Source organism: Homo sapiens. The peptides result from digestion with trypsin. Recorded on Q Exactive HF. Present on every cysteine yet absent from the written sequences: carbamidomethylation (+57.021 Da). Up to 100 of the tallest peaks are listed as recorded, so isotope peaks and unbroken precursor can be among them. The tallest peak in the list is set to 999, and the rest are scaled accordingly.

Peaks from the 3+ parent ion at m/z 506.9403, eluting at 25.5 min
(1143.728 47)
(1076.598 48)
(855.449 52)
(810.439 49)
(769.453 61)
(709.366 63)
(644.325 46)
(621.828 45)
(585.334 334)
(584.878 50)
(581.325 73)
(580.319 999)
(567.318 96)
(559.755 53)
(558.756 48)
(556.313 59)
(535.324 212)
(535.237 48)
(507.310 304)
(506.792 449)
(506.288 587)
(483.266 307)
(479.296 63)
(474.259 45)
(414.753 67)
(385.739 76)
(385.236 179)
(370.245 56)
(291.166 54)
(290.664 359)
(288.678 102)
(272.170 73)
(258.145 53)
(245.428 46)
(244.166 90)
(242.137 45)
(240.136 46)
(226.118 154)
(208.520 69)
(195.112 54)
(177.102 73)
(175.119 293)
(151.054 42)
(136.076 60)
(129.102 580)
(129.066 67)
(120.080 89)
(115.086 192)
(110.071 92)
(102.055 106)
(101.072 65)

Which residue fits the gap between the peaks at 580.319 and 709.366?
A gap of 129.047 fits glutamate (E), residue mass 129.043.

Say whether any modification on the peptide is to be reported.
The answer is no.

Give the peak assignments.
175.12 = y1 | 272.17 = y2 | 483.27 = y4 | 242.14 = y4(2+) | 580.32 = y5 | 290.66 = y5(2+) | 709.37 = y6 | 370.25 = b3 | 585.33 = b6 | 810.44 = b8 | 567.32 = b6-H2O | 195.11 = internal-PP | 226.12 = internal-PQ | 101.07 = imm Q | 102.06 = imm E | 291.17 = y5(2+)+i | 581.33 = y5+i

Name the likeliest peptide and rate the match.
{"KLQGGTPQEPPNPR": 0.99}

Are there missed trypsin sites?
1, located after K1.

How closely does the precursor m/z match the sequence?
A theoretical m/z of 506.9390 puts the error at +2.7 ppm.

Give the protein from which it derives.
Kinesin light chain 2 (KLC2, Q9H0B6), residues 563 to 576.

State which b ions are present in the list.
b3, b6 and b8.